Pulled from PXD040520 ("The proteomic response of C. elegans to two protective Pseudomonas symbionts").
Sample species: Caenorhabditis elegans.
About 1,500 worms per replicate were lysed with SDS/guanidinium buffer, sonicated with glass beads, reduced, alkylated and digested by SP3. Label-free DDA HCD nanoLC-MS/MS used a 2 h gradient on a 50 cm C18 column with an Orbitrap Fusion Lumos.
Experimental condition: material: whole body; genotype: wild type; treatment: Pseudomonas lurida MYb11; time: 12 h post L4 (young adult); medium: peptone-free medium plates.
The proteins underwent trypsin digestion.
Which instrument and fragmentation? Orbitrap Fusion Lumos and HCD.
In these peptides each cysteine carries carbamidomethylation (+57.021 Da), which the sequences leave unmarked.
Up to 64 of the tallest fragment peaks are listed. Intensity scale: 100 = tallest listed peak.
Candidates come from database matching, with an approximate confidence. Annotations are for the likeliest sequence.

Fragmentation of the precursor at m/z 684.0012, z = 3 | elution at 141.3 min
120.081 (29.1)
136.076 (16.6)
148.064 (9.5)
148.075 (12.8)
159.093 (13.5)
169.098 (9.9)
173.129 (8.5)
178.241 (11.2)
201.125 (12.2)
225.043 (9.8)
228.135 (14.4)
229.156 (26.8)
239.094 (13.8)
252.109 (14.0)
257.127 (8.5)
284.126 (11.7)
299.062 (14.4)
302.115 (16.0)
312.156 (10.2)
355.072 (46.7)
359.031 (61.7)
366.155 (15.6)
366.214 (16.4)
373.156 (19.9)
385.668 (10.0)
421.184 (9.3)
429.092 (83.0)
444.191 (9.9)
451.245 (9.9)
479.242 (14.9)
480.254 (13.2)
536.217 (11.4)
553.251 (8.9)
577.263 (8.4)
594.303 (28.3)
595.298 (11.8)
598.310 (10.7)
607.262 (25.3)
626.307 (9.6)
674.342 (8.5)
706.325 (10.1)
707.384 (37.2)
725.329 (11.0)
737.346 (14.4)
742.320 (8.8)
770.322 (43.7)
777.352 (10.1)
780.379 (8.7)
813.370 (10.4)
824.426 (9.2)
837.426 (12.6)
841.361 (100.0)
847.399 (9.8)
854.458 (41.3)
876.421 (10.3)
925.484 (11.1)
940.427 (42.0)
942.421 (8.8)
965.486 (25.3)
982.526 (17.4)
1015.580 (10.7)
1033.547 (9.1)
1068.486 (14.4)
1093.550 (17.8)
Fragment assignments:
229.156 → y2 +PL
366.214 → y3 +H
480.254 → y4 +N
594.303 → y5 +N
707.384 → y6 +L
854.458 → y7 +F
982.526 → y8 +Q
169.098 → b2 +AP
444.191 → b4 +QM[+15.9949]
607.262 → b5 +Y
770.322 → b6 +Y
841.361 → b7 +A
940.427 → b8 +V
1068.486 → b9 +Q
837.426 → y7-NH3
965.486 → y8-NH3
1093.550 → y9-NH3
706.325 → b6-CH4SO
813.370 → a7
228.135 → int. VQ
252.109 → int. NH
257.127 → int. QQ
366.155 → int. NNH
373.156 → int. PQM[+15.9949]
479.242 → int. LNNH
536.217 → int. PQM[+15.9949]Y
120.081 → imm(F)
136.076 → imm(Y)
Candidates, best first:
1) APQM[+15.9949]YYAVQQFLNNHPL [confident, 99%]
Cleavages seen: 13 of 16; From protein: Serine carboxypeptidase ctsa-1.1 (ctsa-1.1, P52717)